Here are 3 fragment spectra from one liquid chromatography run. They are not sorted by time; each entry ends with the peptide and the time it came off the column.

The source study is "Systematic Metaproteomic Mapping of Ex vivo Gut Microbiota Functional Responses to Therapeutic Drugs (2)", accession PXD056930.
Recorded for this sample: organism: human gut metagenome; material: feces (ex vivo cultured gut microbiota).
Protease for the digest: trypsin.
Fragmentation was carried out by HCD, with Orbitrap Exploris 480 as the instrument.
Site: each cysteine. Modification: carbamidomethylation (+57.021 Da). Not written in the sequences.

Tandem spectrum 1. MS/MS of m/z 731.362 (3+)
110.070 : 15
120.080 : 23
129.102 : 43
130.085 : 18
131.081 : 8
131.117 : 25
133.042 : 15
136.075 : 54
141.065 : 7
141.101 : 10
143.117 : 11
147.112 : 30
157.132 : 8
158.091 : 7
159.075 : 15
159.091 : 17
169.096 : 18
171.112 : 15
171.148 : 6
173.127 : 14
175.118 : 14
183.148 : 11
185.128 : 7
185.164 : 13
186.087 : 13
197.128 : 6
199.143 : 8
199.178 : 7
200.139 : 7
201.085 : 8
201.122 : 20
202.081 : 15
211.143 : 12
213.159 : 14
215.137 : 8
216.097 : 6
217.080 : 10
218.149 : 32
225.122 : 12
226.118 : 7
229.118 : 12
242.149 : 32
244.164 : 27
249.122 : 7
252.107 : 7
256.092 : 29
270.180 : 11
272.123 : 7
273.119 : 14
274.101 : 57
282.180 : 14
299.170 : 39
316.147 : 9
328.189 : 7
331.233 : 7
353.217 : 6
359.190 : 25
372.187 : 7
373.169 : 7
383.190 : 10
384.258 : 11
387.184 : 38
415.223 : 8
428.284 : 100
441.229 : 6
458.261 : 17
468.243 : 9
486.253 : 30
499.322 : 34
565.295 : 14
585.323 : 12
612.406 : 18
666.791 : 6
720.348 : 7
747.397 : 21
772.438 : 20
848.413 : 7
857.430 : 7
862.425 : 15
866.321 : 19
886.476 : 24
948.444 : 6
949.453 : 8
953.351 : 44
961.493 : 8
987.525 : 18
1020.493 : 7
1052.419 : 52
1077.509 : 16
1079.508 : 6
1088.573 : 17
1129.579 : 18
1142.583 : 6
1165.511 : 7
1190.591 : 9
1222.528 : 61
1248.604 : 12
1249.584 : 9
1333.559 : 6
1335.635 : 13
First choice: ASDLVVSNASCTTNCLAPLAK
Chance of being right: 99%
Ions assigned: [(428.284, "y4"), (274.101, "b3"), (129.102, "y1-18"), (387.184, "b4"), (499.322, "y5"), (218.149, "y2"), (147.112, "y1"), (486.253, "b5"), (256.092, "b3-18"), (359.190, "a4"), (886.476, "y8"), (772.438, "y7"), (201.122, "y2-17"), (130.085, "y1-17"), (987.525, "y9"), (612.406, "y6"), (458.261, "a5"), (1088.573, "y10"), (133.042, "Imm-C(cam)"), (159.075, "b2"), (273.119, "internal-SNA"), (282.180, "internal-LAP"), (1335.635, "y12"), (1248.604, "y11"), (585.323, "b6"), (468.243, "b5-18"), (316.147, "internal-SDL"), (131.081, "a2"), (141.065, "b2-18"), (331.233, "y3"), (200.139, "y2-18"), (372.187, "internal-VSNA"), (857.430, "b9"), (353.217, "internal-APLA")]
tR = 33.9 min

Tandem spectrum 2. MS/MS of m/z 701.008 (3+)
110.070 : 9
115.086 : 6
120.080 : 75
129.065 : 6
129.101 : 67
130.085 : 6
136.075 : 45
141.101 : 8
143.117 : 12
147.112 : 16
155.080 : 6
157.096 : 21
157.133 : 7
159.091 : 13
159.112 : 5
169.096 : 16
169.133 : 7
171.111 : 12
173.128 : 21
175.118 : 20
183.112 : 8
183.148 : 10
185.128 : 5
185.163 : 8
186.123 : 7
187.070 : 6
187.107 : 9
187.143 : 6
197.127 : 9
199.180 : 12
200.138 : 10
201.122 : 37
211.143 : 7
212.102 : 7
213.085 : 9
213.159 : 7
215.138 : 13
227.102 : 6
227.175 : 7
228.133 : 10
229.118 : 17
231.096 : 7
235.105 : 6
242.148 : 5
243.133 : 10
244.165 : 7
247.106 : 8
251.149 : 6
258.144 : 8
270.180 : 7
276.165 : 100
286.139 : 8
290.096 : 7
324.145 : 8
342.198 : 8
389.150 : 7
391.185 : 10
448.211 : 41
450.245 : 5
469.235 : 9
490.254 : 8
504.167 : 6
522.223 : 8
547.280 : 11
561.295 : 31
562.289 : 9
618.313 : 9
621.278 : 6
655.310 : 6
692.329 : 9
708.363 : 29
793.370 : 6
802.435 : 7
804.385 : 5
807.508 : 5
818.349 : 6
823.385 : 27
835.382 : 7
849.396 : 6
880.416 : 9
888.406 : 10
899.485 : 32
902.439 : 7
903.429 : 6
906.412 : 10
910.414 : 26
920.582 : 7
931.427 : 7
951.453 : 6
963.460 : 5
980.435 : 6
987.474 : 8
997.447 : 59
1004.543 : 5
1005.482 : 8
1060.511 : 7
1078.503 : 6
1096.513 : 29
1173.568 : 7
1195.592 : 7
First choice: GVLGYTEDAVVSSDFLGDTR
Chance of being right: 99%
Ions assigned: [(276.165, "y2"), (120.080, "Imm-F"), (129.101, "a2"), (997.447, "y9"), (136.075, "Imm-Y"), (448.211, "y4"), (561.295, "y5"), (1096.513, "y10"), (708.363, "y6"), (823.385, "y7"), (910.414, "y8"), (157.096, "b2"), (175.118, "y1"), (169.096, "internal-VS-18"), (143.117, "internal-LG-28"), (171.111, "internal-LG"), (888.406, "b9-18"), (906.412, "b9"), (391.185, "y3"), (213.085, "internal-TE-18"), (187.107, "internal-VS"), (1005.482, "b10"), (185.163, "internal-VL-28"), (987.474, "b10-18"), (286.139, "internal-DAV"), (290.096, "internal-SSD"), (231.096, "internal-TE"), (1173.568, "b12-18"), (1195.592, "y11"), (835.382, "b8"), (213.159, "internal-VL"), (270.180, "b3"), (980.435, "y9-17"), (187.070, "internal-DA"), (1078.503, "y10-18"), (159.112, "internal-VS-28")]
tR = 47.8 min

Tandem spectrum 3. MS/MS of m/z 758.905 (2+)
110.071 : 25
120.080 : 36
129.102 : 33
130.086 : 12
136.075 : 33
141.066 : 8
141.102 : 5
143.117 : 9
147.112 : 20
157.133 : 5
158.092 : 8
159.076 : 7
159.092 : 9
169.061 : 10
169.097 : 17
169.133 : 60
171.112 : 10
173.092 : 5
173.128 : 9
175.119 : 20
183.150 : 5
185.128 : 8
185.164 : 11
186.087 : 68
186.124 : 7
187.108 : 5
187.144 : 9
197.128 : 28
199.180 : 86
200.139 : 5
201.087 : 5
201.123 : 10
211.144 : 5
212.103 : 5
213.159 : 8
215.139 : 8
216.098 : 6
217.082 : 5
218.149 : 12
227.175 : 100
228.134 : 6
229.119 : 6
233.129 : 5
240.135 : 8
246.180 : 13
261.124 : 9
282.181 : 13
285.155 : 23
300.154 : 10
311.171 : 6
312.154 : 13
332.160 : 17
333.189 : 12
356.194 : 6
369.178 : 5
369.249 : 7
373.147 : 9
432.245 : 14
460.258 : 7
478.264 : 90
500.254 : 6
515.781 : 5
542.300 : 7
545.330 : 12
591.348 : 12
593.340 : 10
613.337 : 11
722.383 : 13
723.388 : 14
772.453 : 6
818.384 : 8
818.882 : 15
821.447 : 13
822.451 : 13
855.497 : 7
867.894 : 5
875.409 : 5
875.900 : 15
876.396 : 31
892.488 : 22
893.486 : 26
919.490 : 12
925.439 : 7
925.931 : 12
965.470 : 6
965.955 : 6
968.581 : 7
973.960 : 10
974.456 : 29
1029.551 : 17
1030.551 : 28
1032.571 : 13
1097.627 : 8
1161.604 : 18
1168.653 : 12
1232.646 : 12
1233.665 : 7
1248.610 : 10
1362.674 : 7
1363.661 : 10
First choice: ANVAEIM[+15.9949]NIIGEVK
Chance of being right: 99%
Ions assigned: [(186.087, "b2"), (129.102, "y1-18"), (285.155, "b3"), (147.112, "y1"), (1161.604, "y10"), (723.388, "y13(2+)"), (432.245, "y4"), (1032.571, "y9"), (246.180, "y2"), (545.330, "y5"), (130.086, "y1-17"), (1232.646, "y11"), (1168.653, "y11-64"), (919.490, "y8"), (169.061, "b2-17"), (158.092, "a2"), (968.581, "y9-64"), (772.453, "y7"), (356.194, "b4")]
Apparently also in the isolation window: ILVPVDGSENSMHAVEFIASR/3 at m/z 757.72, with y1 175.119, b2 227.175, y3 333.189, y5 593.340, y6 722.383, y7 821.447, y8 892.488, y9 1029.551
tR = 44.6 min